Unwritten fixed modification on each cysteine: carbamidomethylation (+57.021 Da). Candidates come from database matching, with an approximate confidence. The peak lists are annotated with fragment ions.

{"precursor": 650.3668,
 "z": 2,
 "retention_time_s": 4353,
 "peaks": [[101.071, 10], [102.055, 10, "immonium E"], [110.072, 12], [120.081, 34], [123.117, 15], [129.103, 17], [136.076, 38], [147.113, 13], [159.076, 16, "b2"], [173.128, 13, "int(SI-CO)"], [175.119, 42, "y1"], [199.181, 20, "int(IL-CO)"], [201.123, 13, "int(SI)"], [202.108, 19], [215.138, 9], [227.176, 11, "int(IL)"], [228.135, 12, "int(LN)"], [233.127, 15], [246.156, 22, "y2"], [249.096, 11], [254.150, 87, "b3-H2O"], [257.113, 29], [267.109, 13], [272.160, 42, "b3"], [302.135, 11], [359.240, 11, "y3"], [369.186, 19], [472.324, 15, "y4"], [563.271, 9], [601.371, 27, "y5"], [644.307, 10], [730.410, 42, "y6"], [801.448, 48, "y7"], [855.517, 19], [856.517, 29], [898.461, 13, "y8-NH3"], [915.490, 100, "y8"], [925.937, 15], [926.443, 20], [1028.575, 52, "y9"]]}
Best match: ASILNAEELLAR
Reliability: almost certain, 99%
Other contenders: none close
Chemical formula: C56H98N16O19 | Calculated monoisotopic mass: 1298.7194 Da | Mass error: -0.3 ppm | Measured neutral mass: 1298.719 Da

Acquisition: The sample analysed here came from Ectocarpus siliculosus. Recorded for this sample: strain: Ec32; material: histones from isolated nuclei; extract: acid-extracted histones, SDS-PAGE gel band, protease digest. Peptides were produced with trypsin as the protease. Spectra from Q Exactive HF-X, fragmentation method HCD.